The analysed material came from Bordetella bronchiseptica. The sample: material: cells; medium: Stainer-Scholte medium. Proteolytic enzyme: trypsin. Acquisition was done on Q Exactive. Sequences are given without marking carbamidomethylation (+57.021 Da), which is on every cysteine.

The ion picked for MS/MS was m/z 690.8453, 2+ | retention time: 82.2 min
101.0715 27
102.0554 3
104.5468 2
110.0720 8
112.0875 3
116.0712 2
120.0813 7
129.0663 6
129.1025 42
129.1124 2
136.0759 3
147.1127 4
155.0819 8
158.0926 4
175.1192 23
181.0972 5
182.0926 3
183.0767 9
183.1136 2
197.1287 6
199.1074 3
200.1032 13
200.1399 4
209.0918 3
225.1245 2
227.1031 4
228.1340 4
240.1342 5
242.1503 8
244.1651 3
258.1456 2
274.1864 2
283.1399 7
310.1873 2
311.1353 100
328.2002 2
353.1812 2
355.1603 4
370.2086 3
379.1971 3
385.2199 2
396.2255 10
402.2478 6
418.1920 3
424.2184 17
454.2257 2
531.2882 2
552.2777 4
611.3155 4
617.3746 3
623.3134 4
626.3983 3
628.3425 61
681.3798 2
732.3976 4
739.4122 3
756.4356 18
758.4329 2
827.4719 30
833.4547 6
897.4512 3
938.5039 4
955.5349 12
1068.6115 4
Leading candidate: EPEKTDM(+15.99)VIFR (0.90)
Mods: oxidation on M7 | Molecular formula: C60H97N15O20S | Cleavages seen: 4 of 10 | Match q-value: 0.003 | Source protein: Isocitrate dehydrogenase [NADP] (icd, A0ABR4RLH2) | Taxon: Bordetella bronchiseptica | Measured neutral mass: 1379.676 Da | Residues the ladder does not order: E1-P2, E3-K4, T5-D6, M7-F10
Marked peaks:
101.0715 27 n/a
102.0554 3 a1
104.5468 2 n/a
110.0720 8 n/a
112.0875 3 immonium R-NH3
116.0712 2 n/a
120.0813 7 immonium F
129.0663 6 n/a
129.1025 42 n/a
129.1124 2 immonium R
136.0759 3 n/a
147.1127 4 n/a
155.0819 8 n/a
158.0926 4 y1-NH3
175.1192 23 y1
181.0972 5 n/a
182.0926 3 n/a
183.0767 9 n/a
183.1136 2 n/a
197.1287 6 n/a
199.1074 3 a2
200.1032 13 n/a
200.1399 4 n/a
209.0918 3 b2-H2O
225.1245 2 n/a
227.1031 4 b2
228.1340 4 n/a
240.1342 5 n/a
242.1503 8 n/a
244.1651 3 n/a
258.1456 2 n/a
274.1864 2 n/a
283.1399 7 n/a
310.1873 2 n/a
311.1353 100 n/a
328.2002 2 n/a
353.1812 2 n/a
355.1603 4 n/a
370.2086 3 n/a
379.1971 3 n/a
385.2199 2 n/a
396.2255 10 n/a
402.2478 6 n/a
418.1920 3 n/a
424.2184 17 n/a
454.2257 2 n/a
531.2882 2 n/a
552.2777 4 n/a
611.3155 4 n/a
617.3746 3 y5-CH4SO
623.3134 4 n/a
626.3983 3 n/a
628.3425 61 n/a
681.3798 2 y5
732.3976 4 n/a
739.4122 3 n/a
756.4356 18 n/a
758.4329 2 n/a
827.4719 30 n/a
833.4547 6 y7-CH4SO
897.4512 3 y7
938.5039 4 n/a
955.5349 12 n/a
1068.6115 4 n/a